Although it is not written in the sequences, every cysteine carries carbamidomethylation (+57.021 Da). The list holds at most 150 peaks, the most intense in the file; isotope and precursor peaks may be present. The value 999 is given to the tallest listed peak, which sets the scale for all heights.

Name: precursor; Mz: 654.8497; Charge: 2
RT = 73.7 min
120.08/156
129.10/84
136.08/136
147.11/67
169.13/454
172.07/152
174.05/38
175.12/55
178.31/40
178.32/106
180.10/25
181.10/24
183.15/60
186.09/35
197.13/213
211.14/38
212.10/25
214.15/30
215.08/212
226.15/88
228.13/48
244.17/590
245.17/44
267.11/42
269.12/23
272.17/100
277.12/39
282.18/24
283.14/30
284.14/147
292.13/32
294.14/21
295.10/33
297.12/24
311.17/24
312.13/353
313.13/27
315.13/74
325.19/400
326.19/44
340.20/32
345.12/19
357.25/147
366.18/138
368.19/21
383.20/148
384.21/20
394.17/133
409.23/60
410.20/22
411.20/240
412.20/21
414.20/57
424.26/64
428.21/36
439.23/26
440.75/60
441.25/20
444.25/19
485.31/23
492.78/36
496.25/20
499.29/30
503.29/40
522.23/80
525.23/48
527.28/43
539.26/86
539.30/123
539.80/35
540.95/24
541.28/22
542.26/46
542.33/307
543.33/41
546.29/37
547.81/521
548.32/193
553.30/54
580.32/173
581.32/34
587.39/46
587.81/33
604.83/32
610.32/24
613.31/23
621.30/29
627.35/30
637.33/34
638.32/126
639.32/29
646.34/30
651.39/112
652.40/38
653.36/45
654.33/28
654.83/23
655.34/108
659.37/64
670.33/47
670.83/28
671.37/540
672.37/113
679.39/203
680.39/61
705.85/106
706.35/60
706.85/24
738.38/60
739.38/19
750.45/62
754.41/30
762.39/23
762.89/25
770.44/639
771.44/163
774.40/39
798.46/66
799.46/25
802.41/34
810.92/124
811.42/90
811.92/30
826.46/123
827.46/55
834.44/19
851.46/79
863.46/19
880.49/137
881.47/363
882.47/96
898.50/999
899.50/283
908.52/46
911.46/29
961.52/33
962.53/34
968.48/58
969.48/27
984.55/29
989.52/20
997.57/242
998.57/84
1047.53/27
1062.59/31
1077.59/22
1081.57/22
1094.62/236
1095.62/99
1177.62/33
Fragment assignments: 129.10 [y1-H2O]; 147.11 [y1]; 169.13 [internal-PV-CO]; 183.15 [internal-LP-CO]; 186.09 [internal-GQ]; 197.13 [internal-PV]; 211.14 [internal-LP]; 212.10 [internal-NP]; 215.08 [b2]; 226.15 [y2-H2O]; 228.13 [internal-VQ]; 244.17 [y2]; 245.17 [y2 isotope]; 284.14 [a3]; 295.10 [b3-NH3]; 297.12 [internal-EGQ-H2O]; 311.17 [internal-NPV]; 312.13 [b3]; 313.13 [b3 isotope]; 315.13 [internal-EGQ]; 325.19 [internal-PVQ]; 326.19 [internal-PVQ isotope]; 357.25 [y3]; 383.20 [a4]; 384.21 [a4 isotope]; 394.17 [b4-NH3]; 411.20 [b4]; 412.20 [b4 isotope]; 414.20 [internal-QVEG]; 424.26 [internal-PVQV]; 428.21 [internal-EGQL]; 439.23 [internal-NPVQ]; 440.75 [y8-H2O^2]; 441.25 [y8-H2O^2 isotope]; 485.31 [y4]; 499.29 [y9^2]; 522.23 [b5-NH3]; 539.26 [b5]; 539.30 [y10-NH3^2]; 539.80 [y10-NH3^2 isotope]; 542.33 [y5]; 543.33 [y5 isotope]; 547.81 [y10^2]; 548.32 [y10^2 isotope]; 553.30 [internal-PVQVE]; 604.83 [y11^2]; 610.32 [internal-PVQVEG]; 621.30 [b6-NH3]; 638.32 [b6]; 639.32 [b6 isotope]; 646.34 [precursor-NH3^2]; 671.37 [y6]; 672.37 [y6 isotope]; 770.44 [y7]; 771.44 [y7 isotope]; 880.49 [y8-H2O]; 881.47 [y8-NH3]; 882.47 [y8-NH3 isotope]; 898.50 [y8]; 899.50 [y8 isotope]; 997.57 [y9]; 998.57 [y9 isotope]; 1077.59 [y10-NH3]; 1094.62 [y10]; 1095.62 [y10 isotope]
Interpretation: [Carbamyl]-GNPVQVEGQLPK
Certainty: 0.80
Close rivals: none
Precursor neutral mass: 1307.685 Da

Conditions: Sample details: organism: Homo sapiens; method: Orbitrap Fusion Lumos, trypsin digest, EThcD. The protease here was trypsin. The fragmentation method was HCD.